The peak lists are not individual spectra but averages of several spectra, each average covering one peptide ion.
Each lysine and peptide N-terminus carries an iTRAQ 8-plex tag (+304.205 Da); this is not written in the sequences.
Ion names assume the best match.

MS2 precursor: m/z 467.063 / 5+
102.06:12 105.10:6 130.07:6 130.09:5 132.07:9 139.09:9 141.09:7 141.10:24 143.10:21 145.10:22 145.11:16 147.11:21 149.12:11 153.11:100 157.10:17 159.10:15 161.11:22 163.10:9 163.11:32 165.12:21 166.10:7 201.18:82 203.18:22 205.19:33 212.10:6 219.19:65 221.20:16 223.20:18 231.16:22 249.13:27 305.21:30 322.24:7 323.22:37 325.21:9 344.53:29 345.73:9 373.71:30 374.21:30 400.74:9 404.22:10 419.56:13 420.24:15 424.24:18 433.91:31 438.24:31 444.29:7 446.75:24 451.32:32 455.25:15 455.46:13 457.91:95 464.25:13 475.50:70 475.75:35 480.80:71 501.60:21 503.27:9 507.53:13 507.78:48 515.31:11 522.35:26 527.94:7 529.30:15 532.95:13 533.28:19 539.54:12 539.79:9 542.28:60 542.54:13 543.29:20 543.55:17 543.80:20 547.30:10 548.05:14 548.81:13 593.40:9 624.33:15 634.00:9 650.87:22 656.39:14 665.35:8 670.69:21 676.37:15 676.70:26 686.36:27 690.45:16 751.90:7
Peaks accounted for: y1 (451.32) | y2 (522.35) | y3 (593.40) | y4 (690.45) | y4^2 (345.73) | y6^2 (480.80) | y9^2 (650.87) | y11^3 (529.30) | y15^3 (624.33) | b1^2 (231.16) | b5^2 (373.71) | b6^2 (438.24) | b7^3 (344.53) | b9^3 (419.56) | b10^2 (686.36) | b10^3 (457.91) | b7-17^2 (507.78) | E immonium (102.06) | cleaved tag (305.21)
Possible identities:
1) RGGGNERPQN(+0.98)NRPAAK | 0.90
Formula: C82[13C]14H163N35[15N]2O30
Intensity explained: 29%
Backbone bonds with an ion: 10 of 15

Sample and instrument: This one is from Escherichia coli. The data were collected using HCD fragmentation.